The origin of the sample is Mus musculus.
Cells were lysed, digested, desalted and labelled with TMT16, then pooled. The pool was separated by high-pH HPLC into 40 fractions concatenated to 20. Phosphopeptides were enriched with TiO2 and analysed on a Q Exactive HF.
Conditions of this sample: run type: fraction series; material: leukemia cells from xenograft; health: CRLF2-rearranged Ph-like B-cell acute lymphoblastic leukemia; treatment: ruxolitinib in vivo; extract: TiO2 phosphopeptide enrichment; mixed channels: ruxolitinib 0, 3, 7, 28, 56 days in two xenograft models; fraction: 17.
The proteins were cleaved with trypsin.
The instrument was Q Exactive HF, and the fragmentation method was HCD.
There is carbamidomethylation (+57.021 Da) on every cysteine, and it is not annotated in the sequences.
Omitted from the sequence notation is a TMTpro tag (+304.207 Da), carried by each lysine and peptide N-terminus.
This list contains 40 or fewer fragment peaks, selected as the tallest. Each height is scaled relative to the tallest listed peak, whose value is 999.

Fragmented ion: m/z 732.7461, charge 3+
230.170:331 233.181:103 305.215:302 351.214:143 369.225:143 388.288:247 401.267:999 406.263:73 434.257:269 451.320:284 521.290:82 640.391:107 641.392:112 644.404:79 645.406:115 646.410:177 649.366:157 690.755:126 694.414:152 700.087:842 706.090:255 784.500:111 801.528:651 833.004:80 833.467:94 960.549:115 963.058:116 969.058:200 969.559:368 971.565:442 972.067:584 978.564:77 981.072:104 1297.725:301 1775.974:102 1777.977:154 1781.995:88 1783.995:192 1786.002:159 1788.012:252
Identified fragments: 451.320 (y1), 801.528 (y4), 401.267 (y4^2+), 434.257 (b1), 521.290 (b2), 784.500 (y4-NH3), 833.004 (y10-H3PO4^2+), 1297.725 (b7-H3PO4), 649.366 (b7-H3PO4^2+), 406.263 (a1), 700.087 (prec-H3PO4^3+), 351.214 (int. PPR), 305.215 (tag ion)
Likeliest peptide: ESTSSKS(ph)PPRK - 0.85
Modifications: phosphorylation on S7; Theoretical neutral mass: 2195.2133 Da; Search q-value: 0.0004; From protein: General transcription factor II-I (Gtf2i, Q9ESZ8); Residues: 817-827; Taxon: Mus musculus; Stretches of unproven order: T3-S7, P8-R10